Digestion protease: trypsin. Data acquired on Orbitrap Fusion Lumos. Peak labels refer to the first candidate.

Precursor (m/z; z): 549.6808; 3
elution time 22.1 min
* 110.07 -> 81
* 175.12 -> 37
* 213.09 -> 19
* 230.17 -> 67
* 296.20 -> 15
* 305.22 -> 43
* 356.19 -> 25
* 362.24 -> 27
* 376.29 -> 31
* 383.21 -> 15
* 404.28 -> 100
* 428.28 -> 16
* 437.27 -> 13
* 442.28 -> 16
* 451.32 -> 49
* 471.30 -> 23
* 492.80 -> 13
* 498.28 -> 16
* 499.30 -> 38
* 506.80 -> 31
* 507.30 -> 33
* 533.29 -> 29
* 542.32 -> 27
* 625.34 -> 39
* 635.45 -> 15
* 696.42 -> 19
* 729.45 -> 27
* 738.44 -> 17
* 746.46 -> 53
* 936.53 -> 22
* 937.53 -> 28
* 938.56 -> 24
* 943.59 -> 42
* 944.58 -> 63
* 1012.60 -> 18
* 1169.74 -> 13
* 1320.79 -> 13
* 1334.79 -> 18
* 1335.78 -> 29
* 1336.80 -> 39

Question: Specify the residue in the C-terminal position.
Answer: K, lysine.

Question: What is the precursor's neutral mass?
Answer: The expression (m/z − 1.00728) × 3 evaluates to 1646.021 Da.

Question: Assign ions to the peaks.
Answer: 451.32 y1; 635.45 y3; 442.28 b5^2+; 1012.60 b6; 506.80 b6^2+; 542.32 b7^2+; 729.45 b4-NH3; 498.28 b6-NH3^2+; 110.07 imm H; 305.22 cleaved tag; 507.30 b6^2+ M+1

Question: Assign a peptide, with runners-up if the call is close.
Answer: (tmtpro)-RITAHEALK(tmtpro)
Match probability: 0.90

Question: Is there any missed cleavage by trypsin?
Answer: 1 in total, after R1.

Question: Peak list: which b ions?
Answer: b5, b6 and b7.